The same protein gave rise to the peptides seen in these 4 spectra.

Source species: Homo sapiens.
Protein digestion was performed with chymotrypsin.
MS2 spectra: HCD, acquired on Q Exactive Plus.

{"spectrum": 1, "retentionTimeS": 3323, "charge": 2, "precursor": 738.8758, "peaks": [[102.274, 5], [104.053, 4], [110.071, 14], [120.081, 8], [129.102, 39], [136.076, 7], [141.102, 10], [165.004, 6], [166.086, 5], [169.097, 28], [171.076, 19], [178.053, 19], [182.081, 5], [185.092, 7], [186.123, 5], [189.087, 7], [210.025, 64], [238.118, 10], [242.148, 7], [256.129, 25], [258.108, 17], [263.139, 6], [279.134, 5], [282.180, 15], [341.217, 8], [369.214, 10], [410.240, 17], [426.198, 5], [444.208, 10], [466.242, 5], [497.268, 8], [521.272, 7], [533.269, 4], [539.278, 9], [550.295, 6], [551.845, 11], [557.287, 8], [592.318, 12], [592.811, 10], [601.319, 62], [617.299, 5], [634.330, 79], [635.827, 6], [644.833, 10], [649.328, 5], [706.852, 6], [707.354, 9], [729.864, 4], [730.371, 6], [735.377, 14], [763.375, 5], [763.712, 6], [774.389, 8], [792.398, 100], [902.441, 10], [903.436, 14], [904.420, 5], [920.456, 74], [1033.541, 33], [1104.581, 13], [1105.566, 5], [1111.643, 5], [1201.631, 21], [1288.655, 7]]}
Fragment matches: imm F = 120.081 | int(PA-CO) = 141.102 | y1 = 166.086 | int(PA) = 169.097 | b2-H2O = 171.076 | int(SP) = 185.092 | b2 = 189.087 | int(SPA-H2O) = 238.118 | int(LQ) = 242.148 | int(SPA) = 256.129 | b3-H2O = 258.108 | int(PAL) = 282.180 | int(SPAL) = 369.214 | int(PALQ) = 410.240 | b5-H2O = 426.198 | b5 = 444.208 | y4 = 466.242 | b6-H2O = 539.278 | b6 = 557.287 | y12-H2O^2+ = 592.318 | y12-NH3^2+ = 592.811 | y12^2+ = 601.319 | y6-NH3 = 617.299 | y6 = 634.330 | y13-H2O^2+ = 635.827 | y13^2+ = 644.833 | precursor-H2O^2+ = 729.864 | precursor-H2O^2+ iso1 = 730.371 | y7 = 735.377 | y8-H2O = 774.389 | y8 = 792.398 | y9-H2O = 902.441 | y9-NH3 = 903.436 | y9 = 920.456 | y10 = 1033.541 | y11 = 1104.581 | y12 = 1201.631 | y13 = 1288.655
Sequence: STSPALQGTPASRGF (confident)

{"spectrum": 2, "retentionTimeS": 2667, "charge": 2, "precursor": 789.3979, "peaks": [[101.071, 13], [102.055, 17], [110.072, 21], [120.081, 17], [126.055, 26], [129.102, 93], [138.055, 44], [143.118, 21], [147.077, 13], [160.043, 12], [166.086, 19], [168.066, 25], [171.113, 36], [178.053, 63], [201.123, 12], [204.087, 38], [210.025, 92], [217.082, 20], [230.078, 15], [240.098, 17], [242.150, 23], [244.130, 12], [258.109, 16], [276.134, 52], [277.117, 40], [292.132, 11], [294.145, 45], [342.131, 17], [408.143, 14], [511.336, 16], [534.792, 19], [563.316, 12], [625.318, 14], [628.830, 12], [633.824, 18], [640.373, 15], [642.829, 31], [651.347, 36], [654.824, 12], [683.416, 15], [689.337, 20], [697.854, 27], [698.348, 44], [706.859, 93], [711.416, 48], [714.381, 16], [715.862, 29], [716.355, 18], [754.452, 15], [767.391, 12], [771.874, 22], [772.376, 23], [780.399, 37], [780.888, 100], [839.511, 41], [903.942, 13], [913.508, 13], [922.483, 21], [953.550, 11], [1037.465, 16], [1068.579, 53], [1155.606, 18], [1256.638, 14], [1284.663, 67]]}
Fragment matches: imm Q = 101.071 | imm E = 102.055 | imm F = 120.081 | a2 = 143.118 | y1 = 166.086 | b2 = 171.113 | int(SE) = 217.082 | int(ND) = 230.078 | int(EQ-H2O) = 240.098 | b3 = 242.150 | int(EQ) = 258.109 | y2-H2O = 276.134 | y2-NH3 = 277.117 | y2 = 294.145 | b5 = 511.336 | b10^2+ = 534.792 | b12-H2O^2+ = 633.824 | b6 = 640.373 | b12^2+ = 642.829 | a7 = 683.416 | b13-H2O^2+ = 697.854 | b13-NH3^2+ = 698.348 | b13^2+ = 706.859 | b7 = 711.416 | precursor-H2O^2+ = 780.399 | precursor-NH3^2+ = 780.888 | b8 = 839.511 | b9 = 953.550 | b10 = 1068.579 | b11 = 1155.606 | b12 = 1284.663
Sequence: LGALREAKNDSEQF (confident)

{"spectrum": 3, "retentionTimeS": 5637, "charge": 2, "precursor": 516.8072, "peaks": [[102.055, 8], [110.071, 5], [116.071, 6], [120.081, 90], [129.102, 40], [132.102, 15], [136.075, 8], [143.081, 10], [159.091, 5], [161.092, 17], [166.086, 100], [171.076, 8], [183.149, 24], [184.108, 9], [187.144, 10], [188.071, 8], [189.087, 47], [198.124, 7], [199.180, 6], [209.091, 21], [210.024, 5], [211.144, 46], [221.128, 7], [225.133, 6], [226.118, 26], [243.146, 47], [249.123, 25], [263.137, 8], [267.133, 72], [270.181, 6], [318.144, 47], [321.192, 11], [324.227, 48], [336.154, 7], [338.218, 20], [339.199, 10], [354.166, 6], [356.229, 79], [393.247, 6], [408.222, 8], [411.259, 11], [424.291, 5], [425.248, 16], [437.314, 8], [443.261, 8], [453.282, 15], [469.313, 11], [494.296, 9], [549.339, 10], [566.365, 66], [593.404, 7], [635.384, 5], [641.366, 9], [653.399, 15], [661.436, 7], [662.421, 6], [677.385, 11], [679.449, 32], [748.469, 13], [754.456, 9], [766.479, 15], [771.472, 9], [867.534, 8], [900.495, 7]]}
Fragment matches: imm F = 120.081 | int(ST-CO) = 161.092 | y1 = 166.086 | int(ST-H2O) = 171.076 | int(IP-CO) = 183.149 | int(ST) = 189.087 | int(IP) = 211.144 | b2-H2O = 225.133 | b2-NH3 = 226.118 | b2 = 243.146 | y2-H2O = 249.123 | y2 = 267.133 | int(IPI) = 324.227 | y3-H2O = 336.154 | b3-H2O = 338.218 | b3-NH3 = 339.199 | y3 = 354.166 | b3 = 356.229 | int(PILS) = 411.259 | int(IPIL) = 437.314 | b4 = 453.282 | b5-NH3 = 549.339 | b5 = 566.365 | b6-H2O = 661.436 | b6-NH3 = 662.421 | y6 = 677.385 | b6 = 679.449 | b7-H2O = 748.469 | b7 = 766.479 | b8 = 867.534
Sequence: NKIPILSTF (confident)

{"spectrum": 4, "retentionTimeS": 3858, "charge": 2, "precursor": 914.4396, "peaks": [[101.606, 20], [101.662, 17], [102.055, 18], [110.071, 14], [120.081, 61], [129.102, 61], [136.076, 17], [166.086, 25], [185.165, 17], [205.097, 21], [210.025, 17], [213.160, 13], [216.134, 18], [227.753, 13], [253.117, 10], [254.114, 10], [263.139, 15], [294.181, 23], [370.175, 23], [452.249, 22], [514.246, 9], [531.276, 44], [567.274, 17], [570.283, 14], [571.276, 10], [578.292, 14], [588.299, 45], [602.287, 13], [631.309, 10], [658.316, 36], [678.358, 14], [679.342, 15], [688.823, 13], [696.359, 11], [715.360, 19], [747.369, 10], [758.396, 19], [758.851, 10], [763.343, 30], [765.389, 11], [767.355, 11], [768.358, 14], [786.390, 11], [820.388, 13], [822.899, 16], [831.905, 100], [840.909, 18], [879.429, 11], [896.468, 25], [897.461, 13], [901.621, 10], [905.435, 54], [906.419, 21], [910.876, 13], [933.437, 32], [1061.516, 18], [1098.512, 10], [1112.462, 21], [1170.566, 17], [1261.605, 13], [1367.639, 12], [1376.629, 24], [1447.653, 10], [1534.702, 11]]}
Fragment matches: imm E = 102.055 | imm F = 120.081 | y1 = 166.086 | int(SK) = 216.134 | y2 = 294.181 | y4 = 452.249 | b9^2+ = 531.276 | y5 = 567.274 | b11^2+ = 631.309 | b6 = 658.316 | b12^2+ = 688.823 | b14-H2O^2+ = 758.851 | y7 = 767.355 | b15-H2O^2+ = 822.899 | b15^2+ = 831.905 | precursor-H2O^2+ = 905.435 | b8 = 933.437 | y10 = 1170.566 | b11 = 1261.605 | b12 = 1376.629 | b13 = 1447.653 | b14 = 1534.702
Sequence: RGLSEDFQKAEDASKF (probable)

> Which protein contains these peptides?
Neurochondrin (NCDN, Q9UBB6).

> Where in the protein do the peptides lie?
LGALREAKNDSEQF (40-53), NKIPILSTF (128-136), RGLSEDFQKAEDASKF (223-238), STSPALQGTPASRGF (581-595).

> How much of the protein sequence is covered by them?
Sequence coverage is 7% (54 of 729 residues).